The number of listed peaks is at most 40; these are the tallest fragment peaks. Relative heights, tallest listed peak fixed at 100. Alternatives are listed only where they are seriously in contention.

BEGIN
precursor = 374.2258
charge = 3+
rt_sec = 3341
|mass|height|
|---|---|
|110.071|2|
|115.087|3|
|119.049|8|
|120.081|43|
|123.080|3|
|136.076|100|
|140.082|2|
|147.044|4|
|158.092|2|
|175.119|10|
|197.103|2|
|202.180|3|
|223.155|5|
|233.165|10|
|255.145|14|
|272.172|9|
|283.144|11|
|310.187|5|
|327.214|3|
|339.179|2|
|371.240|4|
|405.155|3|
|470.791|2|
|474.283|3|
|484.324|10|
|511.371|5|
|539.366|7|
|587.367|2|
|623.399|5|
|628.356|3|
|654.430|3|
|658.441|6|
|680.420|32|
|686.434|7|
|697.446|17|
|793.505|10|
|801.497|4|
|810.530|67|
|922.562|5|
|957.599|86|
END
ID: YFLGRLVPR
Assignment confidence: 99%
Mods: none
Formula: C54H85N15O11
Theoretical neutral mass: 1119.6553 Da
Mass error: +0.2 ppm
Intensity explained: 82%
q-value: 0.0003
Taxon: Homo sapiens
Residues whose order the peaks leave open: G4-R5
Peak identities: 136.076 = Y immonium | 957.599 = y8 | 810.530 = y7 | 120.081 = F immonium | 680.420 = y6-NH3 | 697.446 = y6 | 255.145 = y2-NH3 | 283.144 = a2 | 175.119 = y1 | 793.505 = y7-NH3 | 484.324 = y4 | 272.172 = y2 | 623.399 = y5-NH3 | 371.240 = y3 | 327.214 = int LGR | 474.283 = int FLGR | 158.092 = y1-NH3 | 470.791 = y8-NH3++

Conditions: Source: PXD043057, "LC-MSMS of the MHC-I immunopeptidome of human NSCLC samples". Taxonomy: Homo sapiens. The sample: material: lung tumor tissue; clinical group: non-small cell lung carcinoma; extract: MHC class I immunoprecipitation (W6/32), eluted peptides. Note that the peptides were measured with no protease digestion. Tandem mass spectra were obtained on orbitrap.